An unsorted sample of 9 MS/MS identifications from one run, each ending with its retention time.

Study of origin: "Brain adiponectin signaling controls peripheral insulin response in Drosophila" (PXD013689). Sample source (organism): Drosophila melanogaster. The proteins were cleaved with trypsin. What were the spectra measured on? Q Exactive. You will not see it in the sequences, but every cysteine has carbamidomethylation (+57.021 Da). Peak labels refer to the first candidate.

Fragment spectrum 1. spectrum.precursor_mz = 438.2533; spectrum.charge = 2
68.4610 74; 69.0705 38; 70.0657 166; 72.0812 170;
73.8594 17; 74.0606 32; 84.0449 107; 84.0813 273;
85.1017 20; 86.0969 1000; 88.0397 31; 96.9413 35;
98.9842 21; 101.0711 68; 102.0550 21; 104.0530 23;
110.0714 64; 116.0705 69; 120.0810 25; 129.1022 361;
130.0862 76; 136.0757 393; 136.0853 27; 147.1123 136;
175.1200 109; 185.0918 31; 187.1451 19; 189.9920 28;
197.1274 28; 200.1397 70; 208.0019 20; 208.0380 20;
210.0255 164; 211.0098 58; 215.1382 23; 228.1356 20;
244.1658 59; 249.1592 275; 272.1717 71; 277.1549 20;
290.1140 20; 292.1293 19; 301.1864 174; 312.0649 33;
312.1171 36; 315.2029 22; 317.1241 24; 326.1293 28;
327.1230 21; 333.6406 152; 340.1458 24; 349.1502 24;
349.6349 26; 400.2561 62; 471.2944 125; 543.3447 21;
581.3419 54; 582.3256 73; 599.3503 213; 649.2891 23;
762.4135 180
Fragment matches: 70.07 immonium P, 72.08 immonium V, 84.04 immonium Q-NH3, 84.08 immonium K-NH3, 86.10 immonium L/I, 101.07 immonium Q, 129.10 y1-H2O, 130.09 y1-NH3, 136.08 immonium Y, 147.11 y1, 228.14 int. AVG, 244.17 y2, 249.16 a2, 277.15 b2, 292.13 int. YQ, 301.19 y3, 400.26 y4, 471.29 y5, 582.33 y6-NH3, 599.35 y6, 762.41 y7
Candidate: IYQAVGPK (confidence 99%)
RT: 43.3 min

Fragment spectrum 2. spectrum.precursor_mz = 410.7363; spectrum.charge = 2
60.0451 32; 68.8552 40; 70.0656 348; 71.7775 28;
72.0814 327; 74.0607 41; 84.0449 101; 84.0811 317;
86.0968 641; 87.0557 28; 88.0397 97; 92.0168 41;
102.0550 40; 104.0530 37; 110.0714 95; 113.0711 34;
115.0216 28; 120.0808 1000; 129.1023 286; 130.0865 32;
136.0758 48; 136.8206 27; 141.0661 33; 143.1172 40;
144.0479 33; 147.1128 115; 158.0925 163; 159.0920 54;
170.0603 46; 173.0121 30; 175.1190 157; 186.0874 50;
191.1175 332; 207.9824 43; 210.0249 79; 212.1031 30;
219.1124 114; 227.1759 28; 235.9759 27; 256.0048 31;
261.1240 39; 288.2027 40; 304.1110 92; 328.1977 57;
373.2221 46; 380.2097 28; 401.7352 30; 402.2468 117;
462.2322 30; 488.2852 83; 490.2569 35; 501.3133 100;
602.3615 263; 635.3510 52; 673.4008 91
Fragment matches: 72.08 immonium V, 74.06 immonium T, 86.10 immonium L/I, 87.06 immonium N, 120.08 immonium F, 158.09 y1-NH3, 175.12 y1, 191.12 a2, 219.11 b2, 288.20 y2, 328.20 y6-H2O++, 401.74 precursor-H2O++, 402.25 y3, 501.31 y4, 602.36 y5, 673.40 y6
Candidate: FATVNLR (confidence 99%)
RT: 70.9 min

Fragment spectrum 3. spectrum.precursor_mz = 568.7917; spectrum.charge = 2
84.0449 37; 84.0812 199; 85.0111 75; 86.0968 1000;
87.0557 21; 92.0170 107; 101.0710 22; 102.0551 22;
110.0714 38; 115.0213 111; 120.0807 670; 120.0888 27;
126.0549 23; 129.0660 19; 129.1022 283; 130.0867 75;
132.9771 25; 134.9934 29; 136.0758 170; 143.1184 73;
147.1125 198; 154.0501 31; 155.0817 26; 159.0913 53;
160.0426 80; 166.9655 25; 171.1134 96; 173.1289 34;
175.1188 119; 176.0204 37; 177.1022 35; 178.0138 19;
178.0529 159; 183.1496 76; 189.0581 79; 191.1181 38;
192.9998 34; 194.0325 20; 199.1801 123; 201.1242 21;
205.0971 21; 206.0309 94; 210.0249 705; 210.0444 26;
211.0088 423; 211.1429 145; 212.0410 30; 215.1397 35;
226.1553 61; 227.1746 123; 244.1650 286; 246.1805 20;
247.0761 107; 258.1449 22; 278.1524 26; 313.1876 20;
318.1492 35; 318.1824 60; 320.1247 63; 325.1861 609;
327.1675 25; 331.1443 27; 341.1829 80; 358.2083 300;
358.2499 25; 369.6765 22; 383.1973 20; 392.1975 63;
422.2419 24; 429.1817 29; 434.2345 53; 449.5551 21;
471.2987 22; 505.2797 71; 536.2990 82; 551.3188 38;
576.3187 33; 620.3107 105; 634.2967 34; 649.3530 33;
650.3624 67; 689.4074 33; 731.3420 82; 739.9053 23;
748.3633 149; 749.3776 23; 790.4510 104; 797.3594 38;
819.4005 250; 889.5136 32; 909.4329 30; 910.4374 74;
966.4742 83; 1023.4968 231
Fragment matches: 84.04 immonium Q-NH3, 84.08 immonium K-NH3, 86.10 immonium L/I, 87.06 immonium N, 101.07 immonium Q, 120.08 immonium F, 129.10 y1-H2O, 130.09 y1-NH3, 143.12 a2, 147.11 y1, 171.11 b2, 278.15 y2, 318.18 b3, 392.20 y3, 505.28 y4, 620.31 y5, 731.34 y6-NH3, 748.36 y6, 819.40 y7, 966.47 y8, 1023.50 y9
Candidate: IGFAQDLNMK (confidence 99%)
RT: 99.1 min

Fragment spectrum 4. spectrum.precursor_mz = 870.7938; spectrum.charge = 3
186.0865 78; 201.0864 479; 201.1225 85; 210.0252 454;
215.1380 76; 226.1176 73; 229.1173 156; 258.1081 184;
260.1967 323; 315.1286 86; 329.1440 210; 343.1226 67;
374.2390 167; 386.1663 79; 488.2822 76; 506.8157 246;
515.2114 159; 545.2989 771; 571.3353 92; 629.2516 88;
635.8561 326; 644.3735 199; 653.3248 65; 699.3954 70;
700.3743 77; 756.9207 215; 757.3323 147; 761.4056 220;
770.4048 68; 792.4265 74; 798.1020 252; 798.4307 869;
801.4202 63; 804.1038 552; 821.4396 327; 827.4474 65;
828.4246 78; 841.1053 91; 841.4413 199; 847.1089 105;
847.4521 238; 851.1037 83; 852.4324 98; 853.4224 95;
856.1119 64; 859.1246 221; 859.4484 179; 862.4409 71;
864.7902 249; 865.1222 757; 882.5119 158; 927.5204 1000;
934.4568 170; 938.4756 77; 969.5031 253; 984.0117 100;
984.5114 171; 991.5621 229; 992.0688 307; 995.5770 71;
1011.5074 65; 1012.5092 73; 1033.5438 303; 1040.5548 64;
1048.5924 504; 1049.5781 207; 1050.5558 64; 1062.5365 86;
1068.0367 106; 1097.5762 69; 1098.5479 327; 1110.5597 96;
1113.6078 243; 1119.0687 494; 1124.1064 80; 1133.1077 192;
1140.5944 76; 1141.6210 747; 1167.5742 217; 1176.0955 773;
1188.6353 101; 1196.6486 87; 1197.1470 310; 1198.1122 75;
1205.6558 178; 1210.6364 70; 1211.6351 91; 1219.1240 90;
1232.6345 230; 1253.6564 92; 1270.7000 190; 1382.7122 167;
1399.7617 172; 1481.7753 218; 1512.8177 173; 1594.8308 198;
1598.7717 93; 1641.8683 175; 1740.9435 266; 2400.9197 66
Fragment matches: 186.09 int. QG, 201.09 b2, 201.12 int. VE-CO, 229.12 int. VE, 258.11 int. EQ, 260.20 y2, 315.13 int. EQG, 329.14 b3, 374.24 y3, 386.17 b4, 488.28 y4, 506.82 y9++, 515.21 b5, 545.30 y5, 571.34 y10++, 629.25 b6, 635.86 y11++, 644.37 y6, 700.37 y12++, 756.92 y13++, 804.10 y21+++, 821.44 y14++, 852.43 b8-H2O, 864.79 precursor-H2O+++, 865.12 precursor-NH3+++, 882.51 y8-NH3, 927.52 y16++, 934.46 b16++, 969.50 b9, 984.01 b17++, 984.51 b17++ M+1, 991.56 y17++, 992.07 y17++ M+1, 1033.54 b18++, 1048.59 y18++, 1098.55 b10, 1110.56 b20-NH3++, 1119.07 b20++, 1133.11 y20-NH3++, 1141.62 y20++, 1167.57 b21-NH3++, 1176.10 b21++, 1196.65 y21-H2O++, 1197.15 y21-NH3++, 1205.66 y21++, 1211.64 b11, 1232.63 b22++, 1270.70 y11, 1382.71 y12-NH3, 1399.76 y12, 1512.82 y13, 1598.77 b14, 1641.87 y14, 1740.94 y15
Candidate: AEQGENKIVELEEELRVVGNNLK (confidence 99%)
RT: 139.8 min

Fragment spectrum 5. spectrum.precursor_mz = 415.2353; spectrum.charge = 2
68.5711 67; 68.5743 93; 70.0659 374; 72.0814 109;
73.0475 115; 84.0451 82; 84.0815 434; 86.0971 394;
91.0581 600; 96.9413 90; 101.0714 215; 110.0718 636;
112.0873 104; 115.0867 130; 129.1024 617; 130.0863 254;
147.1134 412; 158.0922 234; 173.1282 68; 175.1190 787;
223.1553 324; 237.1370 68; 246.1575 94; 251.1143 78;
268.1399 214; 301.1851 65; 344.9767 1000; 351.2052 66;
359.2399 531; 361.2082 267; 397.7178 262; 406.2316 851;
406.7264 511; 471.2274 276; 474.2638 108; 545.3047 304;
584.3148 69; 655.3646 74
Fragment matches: 84.05 immonium Q-NH3, 86.10 immonium L/I, 101.07 a1, 112.09 immonium R-NH3, 158.09 y1-NH3, 175.12 y1, 246.16 y2, 268.14 b2-NH3, 351.21 y6++, 359.24 y3, 406.23 precursor-H2O++, 406.73 precursor-NH3++, 471.23 b4, 474.26 y4, 545.30 y5, 584.31 b5
Candidate: QRADLAR (confidence 99%)
RT: 15.3 min

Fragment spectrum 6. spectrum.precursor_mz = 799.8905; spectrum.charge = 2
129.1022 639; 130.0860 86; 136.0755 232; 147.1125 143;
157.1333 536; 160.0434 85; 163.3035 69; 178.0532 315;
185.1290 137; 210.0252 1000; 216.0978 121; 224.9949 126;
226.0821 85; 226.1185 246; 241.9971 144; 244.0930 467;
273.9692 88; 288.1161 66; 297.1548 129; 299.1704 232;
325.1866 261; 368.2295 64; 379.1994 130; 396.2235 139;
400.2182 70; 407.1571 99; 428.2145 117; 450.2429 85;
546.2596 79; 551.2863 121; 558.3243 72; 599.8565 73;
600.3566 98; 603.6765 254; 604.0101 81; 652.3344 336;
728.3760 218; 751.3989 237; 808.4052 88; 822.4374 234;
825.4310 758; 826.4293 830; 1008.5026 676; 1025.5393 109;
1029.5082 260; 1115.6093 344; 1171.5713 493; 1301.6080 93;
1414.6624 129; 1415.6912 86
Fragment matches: 129.10 y1-H2O, 130.09 y1-NH3, 136.08 immonium Y, 147.11 y1, 157.13 a2, 185.13 b2, 299.17 b3, 379.20 y3, 400.22 a4, 407.16 int. NEY, 428.21 b4, 450.24 y4, 551.29 y5, 652.33 y6, 751.40 y7, 822.44 y8, 1008.50 y10, 1171.57 y11, 1414.66 y13
Candidate: AINEYGEAVTTATMK (confidence 99%)
RT: 90.0 min

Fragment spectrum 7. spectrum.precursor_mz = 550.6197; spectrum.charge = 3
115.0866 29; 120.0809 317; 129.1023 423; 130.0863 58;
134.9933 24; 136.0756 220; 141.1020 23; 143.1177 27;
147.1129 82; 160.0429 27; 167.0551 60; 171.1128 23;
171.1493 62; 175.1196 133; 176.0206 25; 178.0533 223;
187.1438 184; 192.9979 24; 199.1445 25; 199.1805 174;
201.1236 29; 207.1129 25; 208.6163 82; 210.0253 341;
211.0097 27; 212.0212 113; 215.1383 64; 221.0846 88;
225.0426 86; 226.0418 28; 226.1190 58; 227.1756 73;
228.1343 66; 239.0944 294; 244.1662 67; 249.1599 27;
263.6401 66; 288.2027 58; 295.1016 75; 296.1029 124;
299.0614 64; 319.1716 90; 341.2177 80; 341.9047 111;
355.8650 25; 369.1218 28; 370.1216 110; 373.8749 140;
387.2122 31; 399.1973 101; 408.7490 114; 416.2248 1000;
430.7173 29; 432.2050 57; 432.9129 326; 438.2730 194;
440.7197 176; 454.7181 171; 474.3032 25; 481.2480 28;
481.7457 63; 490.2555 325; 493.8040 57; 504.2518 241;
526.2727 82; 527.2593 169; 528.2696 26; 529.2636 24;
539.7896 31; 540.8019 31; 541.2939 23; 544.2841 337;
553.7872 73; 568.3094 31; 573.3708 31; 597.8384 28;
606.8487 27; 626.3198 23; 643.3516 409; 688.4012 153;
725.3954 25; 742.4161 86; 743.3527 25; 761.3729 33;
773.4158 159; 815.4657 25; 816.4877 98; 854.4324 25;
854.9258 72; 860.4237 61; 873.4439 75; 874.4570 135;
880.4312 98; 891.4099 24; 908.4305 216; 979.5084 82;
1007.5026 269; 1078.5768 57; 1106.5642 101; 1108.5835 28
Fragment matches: 120.08 immonium F, 175.12 y1, 208.62 y4++, 263.64 y5-H2O++, 319.17 y3, 399.20 y4-NH3, 416.22 y4, 454.72 b7++, 504.25 b8++, 526.27 y5-H2O, 527.26 y5-NH3, 544.28 y5, 553.79 b9++, 626.32 y6-NH3, 643.35 y6, 725.40 y7-NH3, 742.42 y7, 743.35 b6-H2O, 880.43 a7, 891.41 b7-NH3, 908.43 b7, 979.51 a8, 1007.50 b8, 1078.58 a9, 1106.56 b9
Candidate: KMREESFVVQPGSR (confidence 99%)
RT: 84.3 min

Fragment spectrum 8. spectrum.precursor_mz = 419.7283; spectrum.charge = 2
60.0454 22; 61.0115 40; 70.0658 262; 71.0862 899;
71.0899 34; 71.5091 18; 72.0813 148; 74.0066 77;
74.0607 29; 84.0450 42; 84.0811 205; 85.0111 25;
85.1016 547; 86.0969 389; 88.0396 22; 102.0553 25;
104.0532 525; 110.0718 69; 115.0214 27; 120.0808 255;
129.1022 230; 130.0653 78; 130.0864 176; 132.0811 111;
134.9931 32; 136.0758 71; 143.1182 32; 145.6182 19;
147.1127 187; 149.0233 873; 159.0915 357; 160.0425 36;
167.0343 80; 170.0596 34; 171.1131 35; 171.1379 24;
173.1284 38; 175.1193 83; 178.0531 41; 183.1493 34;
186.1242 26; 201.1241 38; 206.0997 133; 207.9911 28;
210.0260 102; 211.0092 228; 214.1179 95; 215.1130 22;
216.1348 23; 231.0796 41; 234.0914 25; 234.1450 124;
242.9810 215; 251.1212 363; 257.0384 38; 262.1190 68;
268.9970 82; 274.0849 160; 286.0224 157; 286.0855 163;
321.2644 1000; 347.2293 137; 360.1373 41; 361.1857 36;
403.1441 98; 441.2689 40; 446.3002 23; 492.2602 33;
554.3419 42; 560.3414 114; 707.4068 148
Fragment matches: 60.05 immonium S, 72.08 immonium V, 84.08 immonium K-NH3, 86.10 immonium L/I, 104.05 immonium M, 120.08 immonium F, 129.10 y1-H2O, 130.09 y1-NH3, 147.11 y1, 216.13 y2-H2O, 234.15 y2, 251.12 a2, 347.23 y3, 361.19 int. FNV, 446.30 y4, 560.34 y5, 707.41 y6
Candidate: MFNVLSK (confidence 99%)
RT: 86.7 min

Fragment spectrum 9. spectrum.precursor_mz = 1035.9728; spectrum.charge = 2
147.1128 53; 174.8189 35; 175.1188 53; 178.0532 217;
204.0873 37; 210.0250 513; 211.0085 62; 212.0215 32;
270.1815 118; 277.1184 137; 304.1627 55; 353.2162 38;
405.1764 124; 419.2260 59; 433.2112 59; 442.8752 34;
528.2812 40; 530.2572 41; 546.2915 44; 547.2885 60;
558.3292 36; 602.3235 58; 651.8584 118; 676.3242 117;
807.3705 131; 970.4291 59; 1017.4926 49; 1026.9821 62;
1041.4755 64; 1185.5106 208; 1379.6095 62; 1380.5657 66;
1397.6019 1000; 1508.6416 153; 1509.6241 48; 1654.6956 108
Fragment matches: 147.11 y1, 270.18 b3, 277.12 int. FE, 405.18 int. FEQ, 419.23 y4, 433.21 int. GVFE, 528.28 b5-H2O, 530.26 y5-NH3, 546.29 b5, 547.29 y5, 676.32 y6, 807.37 y7, 970.43 y8, 1026.98 precursor-H2O++, 1041.48 y9, 1185.51 y11, 1379.61 y13-H2O, 1380.57 y13-NH3, 1397.60 y13, 1508.64 y14-NH3, 1654.70 y15
Candidate: LGVFEQPDGSAYMEQGNTK (confidence 99%)
RT: 107.2 min